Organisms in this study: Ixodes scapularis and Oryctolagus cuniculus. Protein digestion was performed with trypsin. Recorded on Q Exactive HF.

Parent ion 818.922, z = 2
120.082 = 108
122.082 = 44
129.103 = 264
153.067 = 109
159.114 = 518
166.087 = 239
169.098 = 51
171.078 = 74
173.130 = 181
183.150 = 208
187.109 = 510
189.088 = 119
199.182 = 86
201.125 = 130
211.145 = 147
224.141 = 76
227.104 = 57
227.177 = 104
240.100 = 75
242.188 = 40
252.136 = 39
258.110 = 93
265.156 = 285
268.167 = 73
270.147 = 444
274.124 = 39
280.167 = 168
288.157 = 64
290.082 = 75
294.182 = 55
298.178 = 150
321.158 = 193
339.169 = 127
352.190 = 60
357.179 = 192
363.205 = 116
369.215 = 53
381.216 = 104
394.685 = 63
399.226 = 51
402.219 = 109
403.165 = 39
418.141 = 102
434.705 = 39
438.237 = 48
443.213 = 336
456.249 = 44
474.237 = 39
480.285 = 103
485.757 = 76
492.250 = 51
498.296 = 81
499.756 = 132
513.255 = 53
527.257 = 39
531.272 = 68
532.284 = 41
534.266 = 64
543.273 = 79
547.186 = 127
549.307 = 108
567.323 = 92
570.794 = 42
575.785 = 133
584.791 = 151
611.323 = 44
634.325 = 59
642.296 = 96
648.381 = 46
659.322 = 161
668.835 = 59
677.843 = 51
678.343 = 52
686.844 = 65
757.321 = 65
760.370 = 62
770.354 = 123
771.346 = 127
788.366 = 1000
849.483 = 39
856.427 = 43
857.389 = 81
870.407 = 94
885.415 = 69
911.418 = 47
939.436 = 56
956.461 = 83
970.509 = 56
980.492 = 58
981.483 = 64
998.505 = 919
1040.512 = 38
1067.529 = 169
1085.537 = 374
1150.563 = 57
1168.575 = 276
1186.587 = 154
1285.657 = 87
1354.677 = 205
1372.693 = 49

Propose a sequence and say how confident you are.
KLC(+57.02)EQEPLSTVSVF
Match confidence: almost certain

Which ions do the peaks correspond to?
y1 166.087
y2 265.156
y3 352.190
y8 849.483
b2 242.188
b3 402.219
b5 659.322
b6 788.366
b7 885.415
b7++ 443.213
b8 998.505
b8++ 499.756
b9 1085.537
b9++ 543.273
b10 1186.587
b11 1285.657
b12 1372.693
b12++ 686.844
b4-H2O 513.255
b5-NH3 642.296
b6-H2O 770.354
b6-NH3 771.346
b7-NH3++ 434.705
b8-H2O 980.492
b8-NH3 981.483
b9-H2O 1067.529
b9-H2O++ 534.266
b10-H2O 1168.575
b10-H2O++ 584.791
b11-H2O++ 634.325
b12-H2O 1354.677
b12-H2O++ 677.843
a6 760.370
a8 970.509
int. VS-CO 159.114
int. VS-H2O 169.098
int. ST-H2O 171.078
int. LS-CO 173.130
int. PL-CO 183.150
int. VS 187.109
int. ST 189.088
int. LS 201.125
int. PL 211.145
int. EP 227.104
int. EQ-H2O 240.100
int. EQ 258.110
int. STV-H2O 270.147
int. LC(+57.02) 274.124
int. PLS-H2O 280.167
int. STV 288.157
int. C(+57.02)E 290.082
int. PLS 298.178
int. PLST 399.226
int. LC(+57.02)E 403.165
int. C(+57.02)EQ 418.141
int. PLSTV 498.296
int. C(+57.02)EQE 547.186
Imm-F 120.082
b12-H2O++ M+1 678.343

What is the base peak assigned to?
m/z 788.366 corresponds to b6, i.e. the first 6 residues (KLCEQE), charge 1+.